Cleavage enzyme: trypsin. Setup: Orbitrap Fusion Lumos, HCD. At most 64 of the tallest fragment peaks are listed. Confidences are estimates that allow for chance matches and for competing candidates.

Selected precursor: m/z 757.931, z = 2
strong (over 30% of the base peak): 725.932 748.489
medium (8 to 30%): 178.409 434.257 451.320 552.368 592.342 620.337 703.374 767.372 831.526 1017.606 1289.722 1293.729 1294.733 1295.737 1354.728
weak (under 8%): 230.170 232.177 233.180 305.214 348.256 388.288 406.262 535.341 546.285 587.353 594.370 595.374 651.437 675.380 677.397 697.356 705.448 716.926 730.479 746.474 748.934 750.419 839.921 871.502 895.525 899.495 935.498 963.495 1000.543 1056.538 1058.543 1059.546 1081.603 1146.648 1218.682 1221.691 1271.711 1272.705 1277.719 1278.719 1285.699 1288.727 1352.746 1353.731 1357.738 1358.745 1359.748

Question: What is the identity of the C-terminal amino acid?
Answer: Lysine (K)

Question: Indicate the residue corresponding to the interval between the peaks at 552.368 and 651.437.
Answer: Gap: 99.069 | Match: valine (V) | Residue mass: 99.068

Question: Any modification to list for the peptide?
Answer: Yes, report a TMTpro tag on the N-terminus, oxidation on M3 and a TMTpro tag on K7.

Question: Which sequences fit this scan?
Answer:
  [TMTpro]-EWM[Oxidation]PVTK[TMTpro] | 0.99

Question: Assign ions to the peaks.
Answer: parent-CH4SO++ (725.932), y_4 (748.489), b_1 (434.257), b_3-CH4SO (703.374), b_2 (620.337), b_3 (767.372), y_2 (552.368), y_1 (451.320), y_5-CH4SO (831.526), y_6-CH4SO (1017.606), a_2 (592.342), b_5-CH4SO (899.495), cleaved tag (305.214), y_5 (895.525), a_1 (406.262), b_5 (963.495), b_6-CH4SO (1000.543), y_6 (1081.603), y_3 (651.437), y_4-H2O (730.479), y_2-NH3 (535.341), a_5 (935.498)

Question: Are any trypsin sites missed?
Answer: Missed sites: 0.